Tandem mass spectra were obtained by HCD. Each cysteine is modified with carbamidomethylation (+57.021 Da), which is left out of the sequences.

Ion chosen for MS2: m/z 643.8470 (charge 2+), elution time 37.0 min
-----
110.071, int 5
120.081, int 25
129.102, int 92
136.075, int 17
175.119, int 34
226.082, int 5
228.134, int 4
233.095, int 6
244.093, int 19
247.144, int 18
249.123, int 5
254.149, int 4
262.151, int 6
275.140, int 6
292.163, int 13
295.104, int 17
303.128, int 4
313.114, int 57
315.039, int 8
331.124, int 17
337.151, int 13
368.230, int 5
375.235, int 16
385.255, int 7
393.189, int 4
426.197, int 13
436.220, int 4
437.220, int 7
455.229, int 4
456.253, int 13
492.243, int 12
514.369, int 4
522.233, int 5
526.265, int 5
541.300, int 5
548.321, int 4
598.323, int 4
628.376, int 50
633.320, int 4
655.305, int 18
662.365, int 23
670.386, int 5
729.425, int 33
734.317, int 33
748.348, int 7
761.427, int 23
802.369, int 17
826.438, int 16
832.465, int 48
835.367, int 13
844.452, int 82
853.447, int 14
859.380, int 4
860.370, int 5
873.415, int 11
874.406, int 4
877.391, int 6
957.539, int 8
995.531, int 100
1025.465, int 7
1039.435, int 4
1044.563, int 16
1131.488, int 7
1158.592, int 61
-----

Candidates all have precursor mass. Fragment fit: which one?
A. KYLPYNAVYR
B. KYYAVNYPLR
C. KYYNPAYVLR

KYYAVNYPLR, candidate B. b and y ions matched in the spectrum: 4 for A, 11 for B and 6 for C.

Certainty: firm
Matched peaks: 136.075 is Y immonium | 175.119 is y1 | 275.140 is b2-NH3 | 292.163 is b2 | 368.230 is y3-NH3 | 385.255 is y3 | 437.220 is b3-H2O | 455.229 is b3 | 526.265 is b4 | 548.321 is y4 | 662.365 is y5 | 761.427 is y6 | 832.465 is y7 | 995.531 is y8 | 1158.592 is y9
Probably mixed in: GVEEAFYTTDR, 2+, precursor 644.30. Ions: 492.243 is y4 | 655.305 is y5 | 802.369 is y6 | 873.415 is y7 | 1131.488 is y9